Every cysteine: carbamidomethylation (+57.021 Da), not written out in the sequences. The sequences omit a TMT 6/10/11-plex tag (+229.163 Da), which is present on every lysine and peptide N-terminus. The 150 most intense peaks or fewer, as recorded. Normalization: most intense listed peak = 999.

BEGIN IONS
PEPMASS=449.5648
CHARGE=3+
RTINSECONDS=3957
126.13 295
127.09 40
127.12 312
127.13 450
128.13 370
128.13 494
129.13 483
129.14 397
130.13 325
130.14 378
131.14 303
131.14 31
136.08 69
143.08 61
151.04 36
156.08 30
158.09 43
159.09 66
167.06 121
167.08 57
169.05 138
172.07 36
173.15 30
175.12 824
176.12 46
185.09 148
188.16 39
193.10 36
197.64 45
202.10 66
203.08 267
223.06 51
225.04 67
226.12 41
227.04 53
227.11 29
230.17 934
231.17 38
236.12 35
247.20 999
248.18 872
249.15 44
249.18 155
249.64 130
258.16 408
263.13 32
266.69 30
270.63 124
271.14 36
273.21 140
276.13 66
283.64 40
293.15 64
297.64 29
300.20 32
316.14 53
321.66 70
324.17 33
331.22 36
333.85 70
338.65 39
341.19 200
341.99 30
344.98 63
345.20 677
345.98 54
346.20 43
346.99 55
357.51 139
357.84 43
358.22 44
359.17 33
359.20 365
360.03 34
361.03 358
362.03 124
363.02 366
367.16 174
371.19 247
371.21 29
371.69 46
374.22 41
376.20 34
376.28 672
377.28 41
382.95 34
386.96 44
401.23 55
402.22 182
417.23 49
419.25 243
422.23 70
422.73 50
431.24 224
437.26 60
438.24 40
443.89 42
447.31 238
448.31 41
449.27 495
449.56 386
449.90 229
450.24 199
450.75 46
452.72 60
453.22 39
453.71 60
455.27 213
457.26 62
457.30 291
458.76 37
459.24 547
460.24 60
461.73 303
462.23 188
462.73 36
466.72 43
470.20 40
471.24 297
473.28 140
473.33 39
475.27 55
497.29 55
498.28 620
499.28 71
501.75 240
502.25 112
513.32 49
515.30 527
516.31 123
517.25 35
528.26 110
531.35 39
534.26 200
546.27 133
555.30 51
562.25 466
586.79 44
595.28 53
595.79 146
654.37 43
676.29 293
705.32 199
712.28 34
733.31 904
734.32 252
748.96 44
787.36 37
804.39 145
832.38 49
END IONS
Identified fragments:
175.12	y1
331.22	y2
515.30	y4
258.16	y4^2+
501.75	y9^2+
345.20	b1
402.22	b2
562.25	b3
676.29	b4
733.31	b5
832.38	b6
586.79	b9^2+
158.09	y1-NH3
401.23	y3-NH3
497.29	y4-H2O
498.28	y4-NH3
249.15	y4-H2O^2+
249.64	y4-NH3^2+
654.37	y6-NH3
374.22	a2
534.26	a3
705.32	a5
804.39	a6
443.89	precursor-NH3^3+
449.56	precursor^3+
341.19	int(PSR)
230.17	whole tag
126.13	tag reporter
127.12	tag reporter
127.13	tag reporter
128.13	tag reporter
128.13	tag reporter
129.13	tag reporter
129.14	tag reporter
130.13	tag reporter
130.14	tag reporter
131.14	tag reporter
131.14	tag reporter
176.12	y1 M+1
231.17	whole tag M+1
346.20	b1 M+1
449.90	precursor^3+ M+1
499.28	y4-NH3 M+1
502.25	y9^2+ M+1
516.31	y4 M+1
734.32	b5 M+1
Top candidate: DGCNGVPSRR
How sure: very high, 99%
Mods: only the fixed ones
Elemental formula: C50[13C]4H92N19[15N]O18S
Mass error: +0.1 ppm
Backbone bonds with an ion: 8 of 9
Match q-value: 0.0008
Protein's organism: Homo sapiens
Measured neutral mass: 1345.673 Da
Order taken from the database: P7-S8

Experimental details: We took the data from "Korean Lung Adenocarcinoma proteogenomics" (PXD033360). Biological source: Homo sapiens. The sample: material: lung tissue; clinical group: never-smoker lung adenocarcinoma without EGFR or ALK alteration; extract: tryptic peptides, high-pH reversed-phase fraction, global proteome; fraction: 14. The proteins were cleaved with trypsin. MS2 spectra: HCD, acquired on Q Exactive.